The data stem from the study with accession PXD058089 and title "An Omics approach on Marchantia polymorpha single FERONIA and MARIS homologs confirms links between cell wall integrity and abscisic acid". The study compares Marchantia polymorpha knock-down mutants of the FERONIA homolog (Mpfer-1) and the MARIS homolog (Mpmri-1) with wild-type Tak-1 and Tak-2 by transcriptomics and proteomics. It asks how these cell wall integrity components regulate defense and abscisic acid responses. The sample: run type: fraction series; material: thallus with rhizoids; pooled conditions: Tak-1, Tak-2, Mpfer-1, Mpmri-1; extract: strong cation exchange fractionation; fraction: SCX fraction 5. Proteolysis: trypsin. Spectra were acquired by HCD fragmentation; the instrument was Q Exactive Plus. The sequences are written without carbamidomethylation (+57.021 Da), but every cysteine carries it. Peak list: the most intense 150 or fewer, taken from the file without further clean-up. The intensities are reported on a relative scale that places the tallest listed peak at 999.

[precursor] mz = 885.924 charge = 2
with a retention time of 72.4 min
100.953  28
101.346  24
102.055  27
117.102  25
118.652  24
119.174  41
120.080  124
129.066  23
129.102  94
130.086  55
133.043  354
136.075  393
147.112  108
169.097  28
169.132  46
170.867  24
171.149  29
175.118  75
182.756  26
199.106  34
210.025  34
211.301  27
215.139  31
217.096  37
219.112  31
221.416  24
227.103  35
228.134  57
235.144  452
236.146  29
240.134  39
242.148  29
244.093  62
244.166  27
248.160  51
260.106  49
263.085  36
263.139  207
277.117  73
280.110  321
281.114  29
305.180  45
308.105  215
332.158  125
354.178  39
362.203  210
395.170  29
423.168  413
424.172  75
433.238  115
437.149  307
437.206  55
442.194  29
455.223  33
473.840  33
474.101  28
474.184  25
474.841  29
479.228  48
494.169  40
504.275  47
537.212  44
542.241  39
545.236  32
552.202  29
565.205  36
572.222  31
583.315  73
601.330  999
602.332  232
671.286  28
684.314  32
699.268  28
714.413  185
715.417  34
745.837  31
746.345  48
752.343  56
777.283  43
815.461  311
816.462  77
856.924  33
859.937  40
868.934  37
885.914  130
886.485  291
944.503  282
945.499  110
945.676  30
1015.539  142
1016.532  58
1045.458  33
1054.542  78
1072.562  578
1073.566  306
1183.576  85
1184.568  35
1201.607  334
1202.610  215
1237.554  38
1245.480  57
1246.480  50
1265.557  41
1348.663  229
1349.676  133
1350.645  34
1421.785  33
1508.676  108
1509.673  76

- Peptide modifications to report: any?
  Nope.

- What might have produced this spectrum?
  1) YVCFEGAETLPAAGGTK (confident)

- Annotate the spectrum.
  102.055 [imm. E], 120.080 [imm. F], 129.066 [internal-GA], 129.102 [y1-H2O], 130.086 [y1-NH3], 133.043 [imm. C(cam)], 136.075 [imm. Y], 147.112 [y1], 169.097 [internal-PA], 215.139 [internal-TL], 235.144 [a2], 236.146 [a2 isotope], 240.134 [internal-PAA], 248.160 [y2], 260.106 [internal-VC], 263.139 [b2], 277.117 [internal-FE], 280.110 [internal-CF-CO], 281.114 [internal-CF-CO isotope], 305.180 [y3], 308.105 [internal-CF], 354.178 [internal-PAAGG], 362.203 [y4], 395.170 [a3], 423.168 [b3], 424.172 [b3 isotope], 433.238 [y5], 437.149 [internal-CFE], 455.223 [internal-PAAGGT], 494.169 [internal-CFEG], 504.275 [y6], 583.315 [y7-H2O], 601.330 [y7], 602.332 [y7 isotope], 714.413 [y8], 715.417 [y8 isotope], 746.345 [y15-NH3 2+], 815.461 [y9], 816.462 [y9 isotope], 885.914 [parent 2+], 944.503 [y10], 945.499 [y10 isotope], 1015.539 [y11], 1054.542 [y12-H2O], 1072.562 [y12], 1073.566 [y12 isotope], 1201.607 [y13], 1202.610 [y13 isotope], 1348.663 [y14], 1349.676 [y14 isotope]